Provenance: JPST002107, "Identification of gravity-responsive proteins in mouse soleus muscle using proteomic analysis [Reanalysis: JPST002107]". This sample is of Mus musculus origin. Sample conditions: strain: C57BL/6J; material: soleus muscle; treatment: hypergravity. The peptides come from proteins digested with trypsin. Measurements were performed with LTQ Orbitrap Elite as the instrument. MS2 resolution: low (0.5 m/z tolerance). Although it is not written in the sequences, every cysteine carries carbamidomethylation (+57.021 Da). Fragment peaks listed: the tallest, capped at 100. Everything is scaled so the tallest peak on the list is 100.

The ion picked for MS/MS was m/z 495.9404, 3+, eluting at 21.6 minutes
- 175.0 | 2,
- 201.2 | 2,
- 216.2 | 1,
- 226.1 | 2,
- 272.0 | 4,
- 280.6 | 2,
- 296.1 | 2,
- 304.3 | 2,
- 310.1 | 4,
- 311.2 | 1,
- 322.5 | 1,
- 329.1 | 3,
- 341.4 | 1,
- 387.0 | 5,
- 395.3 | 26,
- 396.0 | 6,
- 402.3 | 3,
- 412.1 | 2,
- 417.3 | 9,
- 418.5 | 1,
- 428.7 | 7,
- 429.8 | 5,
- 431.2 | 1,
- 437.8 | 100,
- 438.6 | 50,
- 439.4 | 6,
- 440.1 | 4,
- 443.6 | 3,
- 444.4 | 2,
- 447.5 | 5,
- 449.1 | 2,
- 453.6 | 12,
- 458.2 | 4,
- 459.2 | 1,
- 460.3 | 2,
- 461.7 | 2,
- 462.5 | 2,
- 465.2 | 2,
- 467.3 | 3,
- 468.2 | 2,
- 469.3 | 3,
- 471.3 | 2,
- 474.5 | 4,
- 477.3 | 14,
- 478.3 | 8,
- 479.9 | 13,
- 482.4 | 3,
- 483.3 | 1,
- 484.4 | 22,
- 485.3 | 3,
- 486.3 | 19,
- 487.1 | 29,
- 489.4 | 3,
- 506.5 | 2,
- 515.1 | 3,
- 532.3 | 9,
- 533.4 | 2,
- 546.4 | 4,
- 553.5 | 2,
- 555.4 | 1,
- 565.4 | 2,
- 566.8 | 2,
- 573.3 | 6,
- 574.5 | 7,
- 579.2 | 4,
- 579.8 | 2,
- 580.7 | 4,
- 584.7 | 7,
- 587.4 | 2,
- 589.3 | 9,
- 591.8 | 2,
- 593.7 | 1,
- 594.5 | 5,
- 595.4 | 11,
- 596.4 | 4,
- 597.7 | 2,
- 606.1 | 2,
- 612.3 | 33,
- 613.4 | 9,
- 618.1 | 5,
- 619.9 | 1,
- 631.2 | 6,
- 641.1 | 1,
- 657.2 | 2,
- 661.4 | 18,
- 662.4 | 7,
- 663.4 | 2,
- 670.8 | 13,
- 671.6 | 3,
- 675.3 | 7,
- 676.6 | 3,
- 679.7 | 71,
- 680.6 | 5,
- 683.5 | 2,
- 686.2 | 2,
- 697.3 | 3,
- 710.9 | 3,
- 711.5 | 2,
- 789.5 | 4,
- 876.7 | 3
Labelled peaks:
310.1,y2 +YK
546.4,y4 +VH
675.3,y5 +E
402.3,y6++ +K
437.8,y7++ +A
679.7,y12++
453.6,y12+++
612.3,b6
589.3,b11++
486.3,y8-H2O++
595.4,b6-NH3
661.4,b12-H2O++
596.4,b6-NH3 isotope
613.4,b6 isotope
Best candidate: KPISADAKEVHYK, 99%
Error: +0.4 ppm
Share of listed intensity explained: 43%
Bonds covered: 6 of 12
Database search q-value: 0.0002
Protein match: Four and a half LIM domains protein 1 (Fhl1, P97447)
Measured neutral mass: 1484.799 Da
Order not fixed by the main ion series: P2-D6, V10-H11, Y12-K13